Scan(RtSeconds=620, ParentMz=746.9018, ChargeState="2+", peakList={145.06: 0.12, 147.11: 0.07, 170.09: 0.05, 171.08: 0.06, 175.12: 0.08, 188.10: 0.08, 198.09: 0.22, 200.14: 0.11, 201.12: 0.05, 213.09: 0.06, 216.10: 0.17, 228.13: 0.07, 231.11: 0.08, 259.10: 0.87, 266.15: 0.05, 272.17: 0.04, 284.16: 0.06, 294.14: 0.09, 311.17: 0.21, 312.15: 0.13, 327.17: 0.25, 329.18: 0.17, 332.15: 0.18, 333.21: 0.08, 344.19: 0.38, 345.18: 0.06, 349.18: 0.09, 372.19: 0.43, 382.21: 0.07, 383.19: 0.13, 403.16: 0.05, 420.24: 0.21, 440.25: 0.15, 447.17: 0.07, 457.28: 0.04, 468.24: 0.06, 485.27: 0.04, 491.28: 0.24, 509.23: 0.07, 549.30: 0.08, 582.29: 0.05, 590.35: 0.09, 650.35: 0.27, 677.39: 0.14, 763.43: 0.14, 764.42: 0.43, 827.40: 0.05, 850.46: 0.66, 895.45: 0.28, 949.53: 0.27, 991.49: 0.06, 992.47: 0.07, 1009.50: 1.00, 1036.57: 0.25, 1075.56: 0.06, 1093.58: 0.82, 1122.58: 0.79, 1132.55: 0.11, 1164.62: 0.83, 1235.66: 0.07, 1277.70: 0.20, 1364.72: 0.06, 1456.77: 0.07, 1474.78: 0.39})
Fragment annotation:
| m/z | ion |
|---|---|
| 1164.62 | y12 |
| 1093.58 | y11 |
| 850.46 | y8 |
| 949.53 | y9 |
| 650.35 | y6 |
| 1036.57 | y10 |
| 198.09 | b2-H2O |
| 311.17 | b3-H2O |
| 1277.70 | y13 |
| 216.10 | b2 |
| 329.18 | b3 |
| 763.43 | y7 |
| 312.15 | b3-NH3 |
| 383.19 | b4-NH3 |
| 349.18 | y3 |
| 175.12 | y1 |
| 549.30 | y5 |
| 188.10 | a2 |
| 382.21 | b4-H2O |
Best hit: QSIAGSVSITSLSSR
Match confidence: very high, 99%
Modifications: none
Molecular formula: C61H109N19O24
Calculated monoisotopic mass: 1491.7893 Da
Precursor error: -0.2 ppm
Precursor neutral mass: 1491.789 Da
Order not shown by the fragments: Q1-S2, S11-L12

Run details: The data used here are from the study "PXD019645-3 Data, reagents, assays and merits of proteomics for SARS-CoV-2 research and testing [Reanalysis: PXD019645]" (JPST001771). Cell lysates digested, peptides fractionated into many fractions (possibly stable isotope labelled), analysed by LC-MS/MS on an Orbitrap Fusion Lumos; reanalysed with MaxQuant. Recorded for this sample: material: cells. enzyme=trypsin. The instrument was Orbitrap Fusion Lumos.